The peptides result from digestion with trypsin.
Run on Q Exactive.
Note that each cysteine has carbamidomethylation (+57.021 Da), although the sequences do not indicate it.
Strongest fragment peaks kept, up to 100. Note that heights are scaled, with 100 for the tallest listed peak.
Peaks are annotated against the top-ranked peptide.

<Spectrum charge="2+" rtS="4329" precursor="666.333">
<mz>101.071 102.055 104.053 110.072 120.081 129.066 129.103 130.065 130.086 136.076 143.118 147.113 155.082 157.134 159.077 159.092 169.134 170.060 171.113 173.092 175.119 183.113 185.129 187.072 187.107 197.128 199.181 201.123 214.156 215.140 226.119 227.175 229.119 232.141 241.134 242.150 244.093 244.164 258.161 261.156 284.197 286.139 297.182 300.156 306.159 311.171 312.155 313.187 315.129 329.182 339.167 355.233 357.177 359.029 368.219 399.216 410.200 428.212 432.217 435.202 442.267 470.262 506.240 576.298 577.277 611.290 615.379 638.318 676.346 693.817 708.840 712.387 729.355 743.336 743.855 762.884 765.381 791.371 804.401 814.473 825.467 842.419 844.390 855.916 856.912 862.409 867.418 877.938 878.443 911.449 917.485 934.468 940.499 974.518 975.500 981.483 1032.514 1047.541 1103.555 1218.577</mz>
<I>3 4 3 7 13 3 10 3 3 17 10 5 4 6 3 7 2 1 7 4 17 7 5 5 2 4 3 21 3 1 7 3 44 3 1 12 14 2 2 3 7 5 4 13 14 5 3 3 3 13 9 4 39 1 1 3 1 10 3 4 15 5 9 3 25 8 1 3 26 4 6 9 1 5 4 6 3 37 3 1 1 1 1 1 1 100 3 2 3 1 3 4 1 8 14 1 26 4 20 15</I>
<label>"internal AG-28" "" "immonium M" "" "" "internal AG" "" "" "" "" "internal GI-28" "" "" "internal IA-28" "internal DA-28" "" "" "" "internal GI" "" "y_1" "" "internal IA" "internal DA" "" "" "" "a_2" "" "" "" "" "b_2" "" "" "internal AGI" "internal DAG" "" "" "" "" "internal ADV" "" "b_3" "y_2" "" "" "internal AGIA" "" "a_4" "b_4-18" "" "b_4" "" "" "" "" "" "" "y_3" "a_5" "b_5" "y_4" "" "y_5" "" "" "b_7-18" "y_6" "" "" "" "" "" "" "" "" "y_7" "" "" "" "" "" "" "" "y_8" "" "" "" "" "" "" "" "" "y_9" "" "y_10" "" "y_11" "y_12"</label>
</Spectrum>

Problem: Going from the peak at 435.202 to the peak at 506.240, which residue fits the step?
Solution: The peaks are 71.038 apart, matching alanine (A) with residue mass 71.037.

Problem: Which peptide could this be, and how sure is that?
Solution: IDAGIADVAAQ(+0.98)MR 99%

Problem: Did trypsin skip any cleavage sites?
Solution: Zero.

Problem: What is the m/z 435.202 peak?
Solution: The peak at m/z 435.202 is assigned to y_3, which represents the last 3 residues (QMR), charge 1+.

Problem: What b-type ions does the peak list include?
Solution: b2, b3, b4 and b5.